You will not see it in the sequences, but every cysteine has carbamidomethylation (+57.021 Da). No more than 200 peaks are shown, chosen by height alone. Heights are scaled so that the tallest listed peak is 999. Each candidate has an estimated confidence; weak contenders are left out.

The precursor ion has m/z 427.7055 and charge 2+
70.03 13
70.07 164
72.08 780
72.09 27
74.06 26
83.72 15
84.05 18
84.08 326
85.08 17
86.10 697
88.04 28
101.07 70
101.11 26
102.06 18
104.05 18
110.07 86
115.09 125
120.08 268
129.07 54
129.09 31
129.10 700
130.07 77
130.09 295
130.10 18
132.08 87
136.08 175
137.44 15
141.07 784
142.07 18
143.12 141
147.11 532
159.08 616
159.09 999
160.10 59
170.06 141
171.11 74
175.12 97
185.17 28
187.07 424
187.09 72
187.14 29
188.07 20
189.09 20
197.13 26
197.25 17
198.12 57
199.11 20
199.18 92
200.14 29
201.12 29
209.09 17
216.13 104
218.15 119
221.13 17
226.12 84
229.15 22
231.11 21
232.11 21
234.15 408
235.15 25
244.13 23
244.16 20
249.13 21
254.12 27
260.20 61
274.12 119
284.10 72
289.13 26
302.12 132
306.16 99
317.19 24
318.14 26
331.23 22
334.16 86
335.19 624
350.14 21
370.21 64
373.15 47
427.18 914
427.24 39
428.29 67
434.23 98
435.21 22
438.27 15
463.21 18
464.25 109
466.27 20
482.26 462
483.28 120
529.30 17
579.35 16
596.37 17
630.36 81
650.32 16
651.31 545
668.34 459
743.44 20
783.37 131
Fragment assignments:
147.11,y1 +K
234.15,y2 +S
335.19,y3 +T
482.26,y4 +F
668.34,y5 +W
783.37,y6 +D
187.07,b2 +AD
373.15,b3 +W
129.10,y1-H2O
130.09,y1-NH3
216.13,y2-H2O
317.19,y3-H2O
464.25,y4-H2O
651.31,y5-NH3
159.08,a2
189.09,int(TS)
274.12,int(DW-CO)
302.12,int(DW)
306.16,int(WF-CO)
334.16,int(WF)
74.06,immonium T
84.08,immonium K-NH3
88.04,immonium D
101.11,immonium K
120.08,immonium F
159.09,immonium W
85.08,immonium K-NH3 isotope
130.10,y1-H2O isotope
160.10,immonium W isotope
188.07,b2 isotope
235.15,y2 isotope
Interpretation: ADWFTSK
Conf.: 0.99
Other possibilities: none in contention
Modifications: none | Chemical formula: C40H55N9O12 | Bond coverage: 6 of 6 | Protein match: Protein phosphatase PP2A regulatory subunit A (SMACR_01919, A0A8S8ZHQ9) | Residues: 139-145

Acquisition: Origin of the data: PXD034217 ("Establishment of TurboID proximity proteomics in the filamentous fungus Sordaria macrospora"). Sample source (organism): Sordaria macrospora. The study establishes TurboID-based proximity labeling (BioID) in the filamentous fungus Sordaria macrospora, using the STRIPAK complex interactor SCI1 as bait. Four biological replicates of a deletion strain complemented with SCI1-TurboID and four of a control strain expressing free TurboID were biotin-boosted, and biotinylated proteins were affinity-enriched and quantified label-free. The sample: material: mycelium; medium: Sordaria Westergaard's medium with 50 nM biotin and 40 mg/L arginine; time: 4 days growth; treatment: biotin boost 10 µM, 30 min; extract: biotin affinity purification (Strep-Tactin). Cleaved with trypsin. Acquisition was done on Q Exactive HF. These are deconvoluted peaks, so an ion of higher charge, the precursor included, can appear at its 1+ m/z.